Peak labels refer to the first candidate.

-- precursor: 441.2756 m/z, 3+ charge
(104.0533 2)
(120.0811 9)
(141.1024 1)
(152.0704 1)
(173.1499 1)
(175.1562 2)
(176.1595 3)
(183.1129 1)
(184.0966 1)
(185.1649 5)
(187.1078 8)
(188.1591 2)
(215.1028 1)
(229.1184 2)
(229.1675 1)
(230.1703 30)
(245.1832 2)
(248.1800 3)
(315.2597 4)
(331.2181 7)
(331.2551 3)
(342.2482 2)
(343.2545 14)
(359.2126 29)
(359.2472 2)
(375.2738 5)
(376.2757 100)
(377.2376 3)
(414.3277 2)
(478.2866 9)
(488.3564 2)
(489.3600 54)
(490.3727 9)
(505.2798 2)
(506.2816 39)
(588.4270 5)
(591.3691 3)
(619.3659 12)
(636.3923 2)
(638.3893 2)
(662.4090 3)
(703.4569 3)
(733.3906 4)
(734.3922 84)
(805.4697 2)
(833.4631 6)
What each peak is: 376.2757 is y1 | 489.3600 is y2 | 245.1832 is y2^2+ | 588.4270 is y3 | 703.4569 is y4 | 359.2126 is b1 | 506.2816 is b2 | 619.3659 is b3 | 734.3922 is b4 | 833.4631 is b5 | 359.2472 is y1-17 | 331.2181 is a1 | 478.2866 is a2 | 591.3691 is a3 | 805.4697 is a5 | 187.1078 is internal DV-28 | 215.1028 is internal DV | 229.1184 is internal LD | 120.0811 is F immonium | 230.1703 is cleaved tag
Proposed peptide: [TMT6plex]-EFLDVIK[TMT6plex] (0.99)
Molecular formula: C57[13C]8H106N10[15N]2O16
Backbone bonds with an ion: 6 of 6
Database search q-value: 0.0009

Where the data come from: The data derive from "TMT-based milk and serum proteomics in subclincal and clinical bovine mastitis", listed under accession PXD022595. The sample under study is from Bos taurus. Naturally occurring bovine mastitis was studied by quantifying milk and serum proteome changes in healthy cows, cows with subclinical mastitis and cows with clinical mastitis. Samples from individual cows were TMT sixplex labelled together with a pooled internal standard and analysed by shotgun LC-MS/MS; these runs are the serum sets. Experimental condition: material: serum. Peptides were generated by digestion with trypsin. Source instrument: Q Exactive.